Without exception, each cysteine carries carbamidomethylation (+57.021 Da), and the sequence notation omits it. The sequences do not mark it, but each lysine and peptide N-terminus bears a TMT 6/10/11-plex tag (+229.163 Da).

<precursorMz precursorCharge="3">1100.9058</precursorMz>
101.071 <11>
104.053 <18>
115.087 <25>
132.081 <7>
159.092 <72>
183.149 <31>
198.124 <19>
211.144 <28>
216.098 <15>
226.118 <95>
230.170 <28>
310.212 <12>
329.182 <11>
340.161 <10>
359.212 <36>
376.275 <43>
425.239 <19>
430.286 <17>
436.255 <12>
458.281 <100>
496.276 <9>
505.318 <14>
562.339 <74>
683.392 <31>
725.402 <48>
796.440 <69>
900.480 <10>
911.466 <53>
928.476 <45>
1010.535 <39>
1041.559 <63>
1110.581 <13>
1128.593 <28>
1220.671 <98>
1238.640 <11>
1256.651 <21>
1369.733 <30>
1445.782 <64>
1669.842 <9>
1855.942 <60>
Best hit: EVPQNMLSQLADGGWPQPIVDAYGEK (99%)
Error: +1.6 ppm
Explained intensity: 93%
Protein match: Putative peptidyl-prolyl cis-trans isomerase (SAV0954, Q99VD4)
Location: 122-147
Species: Staphylococcus aureus
Residues the ladder does not order: P3-Q4, N5-M6, A11-G14, P16-Q17, P18-I19
Explained peaks:
101.071 <11> Imm-Q
104.053 <18> Imm-M
115.087 <25> ?
132.081 <7> ?
159.092 <72> Imm-W
183.149 <31> int(PI-CO)
198.124 <19> int(PQ-CO)
211.144 <28> int(PI)
216.098 <15> int(SQ)
226.118 <95> int(PQ)
230.170 <28> whole tag
310.212 <12> int(PIV)
329.182 <11> int(LSQ)
340.161 <10> int(PQN)
359.212 <36> b1
376.275 <43> y1
425.239 <19> int(PIVD)
430.286 <17> a2
436.255 <12> int(PQPI)
458.281 <100> b2
496.276 <9> int(PIVDA)
505.318 <14> y2
562.339 <74> y3
683.392 <31> b4
725.402 <48> y4
796.440 <69> y5
900.480 <10> a6
911.466 <53> y6
928.476 <45> b6
1010.535 <39> y7
1041.559 <63> b7
1110.581 <13> b8-H2O
1128.593 <28> b8
1220.671 <98> y9
1238.640 <11> b9-H2O
1256.651 <21> b9
1369.733 <30> b10
1445.782 <64> y11
1669.842 <9> b14
1855.942 <60> ?

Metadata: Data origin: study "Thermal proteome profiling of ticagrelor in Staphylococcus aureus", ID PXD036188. This one is from Staphylococcus aureus. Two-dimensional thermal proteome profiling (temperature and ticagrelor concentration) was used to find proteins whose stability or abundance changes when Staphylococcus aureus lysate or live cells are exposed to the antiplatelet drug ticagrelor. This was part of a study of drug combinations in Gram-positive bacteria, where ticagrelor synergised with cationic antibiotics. Experimental condition: tmt mix: ticagrelor doses and temperatures (2D thermal proteome profiling). Digestion of the proteins employed trypsin. Instrument of acquisition: Q Exactive.